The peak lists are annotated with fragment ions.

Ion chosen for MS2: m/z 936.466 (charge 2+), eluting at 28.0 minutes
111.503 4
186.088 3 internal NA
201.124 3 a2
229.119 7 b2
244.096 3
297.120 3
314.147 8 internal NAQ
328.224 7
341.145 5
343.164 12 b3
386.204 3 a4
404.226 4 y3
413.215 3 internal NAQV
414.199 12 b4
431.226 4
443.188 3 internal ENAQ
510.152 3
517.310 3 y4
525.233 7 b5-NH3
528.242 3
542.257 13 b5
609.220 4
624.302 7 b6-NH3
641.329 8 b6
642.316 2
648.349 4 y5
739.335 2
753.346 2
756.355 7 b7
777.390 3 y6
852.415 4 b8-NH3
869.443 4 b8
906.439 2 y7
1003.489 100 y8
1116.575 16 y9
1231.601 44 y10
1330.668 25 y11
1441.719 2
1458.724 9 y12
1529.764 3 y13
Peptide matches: {"VENAQVDIPEEMIQTR": "99%"}
Mods: none
Elemental formula: C78H130N22O29S
Calculated monoisotopic mass: 1870.9095 Da
Explained intensity: 87%
Bonds covered: 12 of 15
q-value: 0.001
Protein match: Trigger factor (tig, A0A1M6IYP4)
Measured neutral mass: 1870.917 Da
Termini: one end was not made by the enzyme
Stretches of unproven order: V1-E2, Q14-R16

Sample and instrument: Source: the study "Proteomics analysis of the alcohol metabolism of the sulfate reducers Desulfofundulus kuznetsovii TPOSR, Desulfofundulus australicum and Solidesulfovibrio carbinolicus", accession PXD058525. Experimental condition: organism: Desulfofundulus kuznetsovii; strain: TPOSR; material: cells; genotype: wild type; treatment: electron donor: lactate (control); dose: 20 mM; time: mid-exponential phase; setting: 55 °C. Protease for the digest: trypsin. Instrument: Orbitrap Exploris 480, HCD.